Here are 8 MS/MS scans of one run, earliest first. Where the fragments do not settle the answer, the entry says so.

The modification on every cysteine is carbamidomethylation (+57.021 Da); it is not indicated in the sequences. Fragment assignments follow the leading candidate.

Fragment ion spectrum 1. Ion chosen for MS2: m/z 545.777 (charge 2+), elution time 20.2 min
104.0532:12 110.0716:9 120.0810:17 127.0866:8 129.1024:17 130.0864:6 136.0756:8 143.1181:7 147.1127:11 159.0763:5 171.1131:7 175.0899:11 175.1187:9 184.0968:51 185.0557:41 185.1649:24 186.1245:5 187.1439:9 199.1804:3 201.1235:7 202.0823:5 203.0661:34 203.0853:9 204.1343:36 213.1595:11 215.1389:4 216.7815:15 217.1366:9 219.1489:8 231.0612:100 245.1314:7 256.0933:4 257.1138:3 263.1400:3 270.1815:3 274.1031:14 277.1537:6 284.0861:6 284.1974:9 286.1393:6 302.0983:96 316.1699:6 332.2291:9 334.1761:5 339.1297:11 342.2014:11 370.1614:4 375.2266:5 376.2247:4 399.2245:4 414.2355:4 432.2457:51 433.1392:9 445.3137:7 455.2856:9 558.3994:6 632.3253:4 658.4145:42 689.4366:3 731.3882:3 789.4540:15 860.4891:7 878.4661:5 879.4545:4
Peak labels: 104.0532: imm M, 129.1024: y1-H2O, 130.0864: y1-NH3, 147.1127: y1, 175.0899: int(AM-CO), 186.1245: y2-H2O, 203.0661: a2, 203.0853: int(AM), 204.1343: y2, 217.1366: int(ML-CO), 231.0612: b2, 245.1314: int(ML), 274.1031: a3, 284.0861: b3-H2O, 286.1393: int(K[Succinyl]G), 302.0983: b3, 316.1699: int(AML), 342.2014: int(LK[Succinyl]), 399.2245: int(LK[Succinyl]G), 414.2355: y3-H2O, 432.2457: y3, 433.1392: b4, 455.2856: int(LLK[Succinyl]), 658.4145: y5, 789.4540: y6, 860.4891: y7
Best match: DDAMLLK[Succinyl]GK, probability 0.99

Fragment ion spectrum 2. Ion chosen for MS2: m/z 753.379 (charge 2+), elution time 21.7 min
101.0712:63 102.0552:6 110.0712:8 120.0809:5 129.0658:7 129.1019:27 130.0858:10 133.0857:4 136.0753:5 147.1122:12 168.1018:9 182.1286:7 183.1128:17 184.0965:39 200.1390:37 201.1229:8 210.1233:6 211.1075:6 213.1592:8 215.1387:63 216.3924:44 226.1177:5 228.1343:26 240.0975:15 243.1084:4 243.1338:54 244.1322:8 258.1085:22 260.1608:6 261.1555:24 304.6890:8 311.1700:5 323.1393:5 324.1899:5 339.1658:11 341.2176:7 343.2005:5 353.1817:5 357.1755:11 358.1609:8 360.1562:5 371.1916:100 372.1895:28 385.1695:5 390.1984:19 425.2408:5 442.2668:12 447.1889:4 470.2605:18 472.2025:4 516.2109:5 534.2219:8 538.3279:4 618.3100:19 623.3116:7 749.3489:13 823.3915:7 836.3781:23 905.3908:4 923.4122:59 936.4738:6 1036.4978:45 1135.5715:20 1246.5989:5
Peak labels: 101.0712: imm Q, 102.0552: imm E, 129.1019: y1-H2O, 130.0858: y1-NH3, 147.1122: y1, 183.1128: int(LS-H2O), 200.1390: int(QV-CO), 201.1229: int(LS), 213.1592: int(VL), 215.1387: a2, 228.1343: int(QV), 240.0975: int(EQ-H2O), 243.1338: b2, 244.1322: y2-NH3, 258.1085: int(EQ), 261.1555: y2, 339.1658: int(EQV-H2O), 341.2176: int(QVL), 343.2005: a3, 353.1817: b3-H2O, 357.1755: int(EQV), 358.1609: int(K[Succinyl]E), 360.1562: int(MK[Succinyl]), 371.1916: b3, 372.1895: y3-H2O, 390.1984: y3, 442.2668: a4, 447.1889: int(SMK[Succinyl]), 470.2605: b4, 472.2025: int(K[Succinyl]EN), 534.2219: int(SSMK[Succinyl]), 618.3100: y4, 749.3489: y5, 836.3781: y6, 923.4122: y7, 1036.4978: y8, 1135.5715: y9, 1246.5989: y10-NH3
Best match: LEQVLSSMK[Succinyl]ENK, probability 0.99

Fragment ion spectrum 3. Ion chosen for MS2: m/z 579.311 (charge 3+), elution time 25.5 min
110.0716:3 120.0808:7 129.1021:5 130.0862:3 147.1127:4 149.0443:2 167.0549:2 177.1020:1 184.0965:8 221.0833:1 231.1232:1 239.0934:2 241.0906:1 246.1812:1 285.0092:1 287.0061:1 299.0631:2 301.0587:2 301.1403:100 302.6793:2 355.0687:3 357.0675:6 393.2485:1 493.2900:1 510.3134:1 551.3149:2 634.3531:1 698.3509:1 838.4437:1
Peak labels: 110.0716: imm H, 120.0808: imm F, 129.1021: y1-H2O, 130.0862: y1-NH3, 147.1127: y1, 246.1812: y2, 393.2485: y3, 493.2900: b4, 551.3149: y5, 634.3531: y6-CH4SO, 698.3509: y6, 838.4437: y8-CH4SO
Best match: KHNLK[Succinyl]LGFM[Oxidation]SAFVK, probability 0.70; K[Succinyl]HNLKLGFM[Oxidation]SAFVK, probability 0.15
The fragments leave the site open.

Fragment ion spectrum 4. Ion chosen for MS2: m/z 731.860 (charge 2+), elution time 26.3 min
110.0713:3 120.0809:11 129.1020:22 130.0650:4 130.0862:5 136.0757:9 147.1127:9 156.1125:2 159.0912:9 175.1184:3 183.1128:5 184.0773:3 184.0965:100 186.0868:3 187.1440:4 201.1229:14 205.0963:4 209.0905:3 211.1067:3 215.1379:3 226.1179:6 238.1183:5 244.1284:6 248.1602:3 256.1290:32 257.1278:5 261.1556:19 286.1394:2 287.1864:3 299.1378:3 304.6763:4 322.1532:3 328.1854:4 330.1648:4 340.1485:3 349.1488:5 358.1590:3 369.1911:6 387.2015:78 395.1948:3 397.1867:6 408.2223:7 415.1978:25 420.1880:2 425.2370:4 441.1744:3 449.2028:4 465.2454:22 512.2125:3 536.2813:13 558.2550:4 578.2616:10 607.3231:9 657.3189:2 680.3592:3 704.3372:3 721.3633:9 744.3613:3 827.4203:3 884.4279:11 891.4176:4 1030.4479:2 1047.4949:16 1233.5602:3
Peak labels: 120.0809: imm F, 129.1020: y1-H2O, 130.0862: y1-NH3, 136.0757: imm Y, 147.1127: y1, 187.1440: a2, 215.1379: b2, 248.1602: y2, 395.1948: y3, 425.2370: b3-H2O, 558.2550: y4, 657.3189: y5, 680.3592: y6-CH4SO, 744.3613: y6, 891.4176: y7
Best match: LTK[Succinyl]EFSVYM[Oxidation]TK, probability 0.90

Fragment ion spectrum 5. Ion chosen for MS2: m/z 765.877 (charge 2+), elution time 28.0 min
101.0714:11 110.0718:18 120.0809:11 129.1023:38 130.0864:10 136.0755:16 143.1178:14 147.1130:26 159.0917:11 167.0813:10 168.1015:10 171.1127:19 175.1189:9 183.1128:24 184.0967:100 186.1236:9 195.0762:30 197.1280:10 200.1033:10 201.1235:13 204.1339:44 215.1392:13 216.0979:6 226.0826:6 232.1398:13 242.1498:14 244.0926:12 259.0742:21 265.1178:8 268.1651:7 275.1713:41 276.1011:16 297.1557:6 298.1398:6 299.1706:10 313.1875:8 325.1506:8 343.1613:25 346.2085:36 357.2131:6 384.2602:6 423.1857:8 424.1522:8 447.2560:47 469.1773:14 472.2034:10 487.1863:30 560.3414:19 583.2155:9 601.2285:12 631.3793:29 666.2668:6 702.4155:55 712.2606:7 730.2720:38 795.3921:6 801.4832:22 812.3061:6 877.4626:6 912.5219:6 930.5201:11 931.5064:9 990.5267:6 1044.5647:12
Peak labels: 101.0714: imm Q, 129.1023: y1-H2O, 130.0864: y1-NH3, 143.1178: int(VA-CO), 147.1130: y1, 171.1127: int(VA), 186.1236: y2-H2O, 195.0762: b2-CH4SO, 197.1280: int(LT-H2O), 200.1033: int(AAG), 204.1339: y2, 215.1392: int(LT), 216.0979: int(NE-CO), 226.0826: int(NE-H2O), 242.1498: int(VAA), 244.0926: int(NE), 259.0742: b2, 275.1713: y3, 343.1613: int(K[Succinyl]N), 346.2085: y4, 357.2131: int(AALT), 423.1857: b3-CH4SO, 447.2560: y5, 469.1773: b3-H2O, 472.2034: int(K[Succinyl]NE), 487.1863: b3, 560.3414: y6, 583.2155: b4-H2O, 601.2285: b4, 631.3793: y7, 702.4155: y8, 712.2606: b5-H2O, 730.2720: b5, 801.4832: y9, 812.3061: b6-NH3, 912.5219: y10-H2O, 930.5201: y10, 1044.5647: y11
Best match: [Gln->pyro-Glu]-QM[Oxidation]K[Succinyl]NEVAALTAAGK, probability 0.99

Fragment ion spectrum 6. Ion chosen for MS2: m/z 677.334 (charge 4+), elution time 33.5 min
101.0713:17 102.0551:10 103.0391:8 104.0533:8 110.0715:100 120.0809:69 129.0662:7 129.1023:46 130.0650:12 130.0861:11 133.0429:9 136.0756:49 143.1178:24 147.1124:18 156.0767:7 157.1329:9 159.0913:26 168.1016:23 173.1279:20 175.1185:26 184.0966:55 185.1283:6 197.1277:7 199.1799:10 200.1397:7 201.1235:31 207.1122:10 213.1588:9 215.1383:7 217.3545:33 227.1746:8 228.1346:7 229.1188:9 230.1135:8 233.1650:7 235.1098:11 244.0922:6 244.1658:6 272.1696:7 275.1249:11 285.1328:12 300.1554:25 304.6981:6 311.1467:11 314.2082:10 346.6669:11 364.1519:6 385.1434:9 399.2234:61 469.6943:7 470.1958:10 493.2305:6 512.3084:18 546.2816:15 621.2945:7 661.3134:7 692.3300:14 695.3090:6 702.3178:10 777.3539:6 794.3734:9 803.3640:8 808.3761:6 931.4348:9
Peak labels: 101.0713: imm Q, 110.0715: imm H, 120.0809: imm F, 133.0429: imm C(cam), 175.1185: y1, 275.1249: b2, 311.1467: b5++, 346.6669: b6++, 493.2305: b4, 546.2816: y4, 621.2945: b5, 661.3134: y5, 692.3300: b6, 695.3090: y11++, 808.3761: y6
Best match: HHFAQAIAILNTHGCNIFDHFSR, probability 0.90

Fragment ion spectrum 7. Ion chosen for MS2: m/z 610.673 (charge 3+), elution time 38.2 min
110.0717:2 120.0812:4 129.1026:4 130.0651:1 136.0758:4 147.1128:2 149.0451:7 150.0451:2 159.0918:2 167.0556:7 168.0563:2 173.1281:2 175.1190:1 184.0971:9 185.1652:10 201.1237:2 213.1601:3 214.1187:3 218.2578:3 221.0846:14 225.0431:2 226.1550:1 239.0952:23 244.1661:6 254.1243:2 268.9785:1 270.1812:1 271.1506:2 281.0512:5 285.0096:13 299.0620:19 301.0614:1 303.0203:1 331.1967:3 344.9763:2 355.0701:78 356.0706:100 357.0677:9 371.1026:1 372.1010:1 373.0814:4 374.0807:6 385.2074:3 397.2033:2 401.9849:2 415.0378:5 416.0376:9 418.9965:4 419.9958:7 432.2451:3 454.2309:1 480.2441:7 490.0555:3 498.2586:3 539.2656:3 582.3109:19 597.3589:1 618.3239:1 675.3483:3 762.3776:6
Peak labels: 129.1026: y1-H2O, 147.1128: y1, 159.0918: imm W, 185.1652: a2, 213.1601: b2, 226.1550: y2-H2O, 244.1661: y2, 270.1812: b3, 331.1967: y3, 432.2451: y4, 597.3589: b5, 618.3239: y5, 675.3483: y6, 762.3776: y7
Best match: VIGVK[Succinyl]LTGSLSGWTSPK, probability 0.90

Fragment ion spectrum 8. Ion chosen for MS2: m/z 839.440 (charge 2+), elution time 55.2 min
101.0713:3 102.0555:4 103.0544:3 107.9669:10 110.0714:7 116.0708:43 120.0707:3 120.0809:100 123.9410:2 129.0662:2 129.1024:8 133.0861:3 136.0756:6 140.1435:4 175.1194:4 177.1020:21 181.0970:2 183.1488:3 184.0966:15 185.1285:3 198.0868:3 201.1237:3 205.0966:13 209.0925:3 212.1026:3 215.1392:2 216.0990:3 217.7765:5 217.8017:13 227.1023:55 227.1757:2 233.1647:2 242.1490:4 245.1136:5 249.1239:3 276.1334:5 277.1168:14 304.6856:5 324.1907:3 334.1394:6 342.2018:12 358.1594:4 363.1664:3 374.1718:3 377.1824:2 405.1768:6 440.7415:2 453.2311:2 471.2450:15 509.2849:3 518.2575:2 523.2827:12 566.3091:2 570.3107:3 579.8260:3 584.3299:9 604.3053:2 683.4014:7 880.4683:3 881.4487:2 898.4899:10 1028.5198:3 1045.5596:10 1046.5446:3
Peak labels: 101.0713: int(AG-CO), 102.0555: imm E, 116.0708: y1, 120.0809: imm F, 129.0662: int(AG), 177.1020: int(GF-CO), 185.1285: int(LA), 198.0868: int(TN-H2O), 201.1237: int(VT), 205.0966: int(GF), 216.0990: int(TN), 227.1023: y2-H2O, 242.1490: int(LAG), 245.1136: y2, 249.1239: int(FE-CO), 276.1334: int(AGF), 277.1168: int(FE), 324.1907: b2-H2O, 334.1394: int(GFE), 342.2018: b2, 358.1594: int(K[Succinyl]E), 363.1664: int(TNF), 374.1718: y3-H2O, 405.1768: int(AGFE), 440.7415: b7-H2O++, 453.2311: b3-H2O, 471.2450: b3, 523.2827: b8++, 570.3107: int(K[Succinyl]EIV), 579.8260: b9++, 584.3299: b4, 683.4014: b5, 898.4899: b7, 1045.5596: b8
Best match: LK[Succinyl]EIVTNFLAGFEP, probability 0.99

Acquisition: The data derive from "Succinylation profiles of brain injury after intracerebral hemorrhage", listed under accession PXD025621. Biological source: Mus musculus. The study asks how lysine succinylation of brain proteins changes after intracerebral hemorrhage in mice. Hemorrhage was induced by collagenase injection into the left striatum, with saline-injected sham controls. Brain tissue was taken 3 days later for label-free quantitative succinylproteomics, with three biological replicates per group. The sample: strain: C57BL/6; material: brain tissue; treatment: sham (saline injection); time: 3 days after surgery; extract: succinyllysine-enriched peptides. Peptides were generated by digestion with trypsin. Peptides were fragmented with HCD and the spectra were recorded on Q Exactive HF.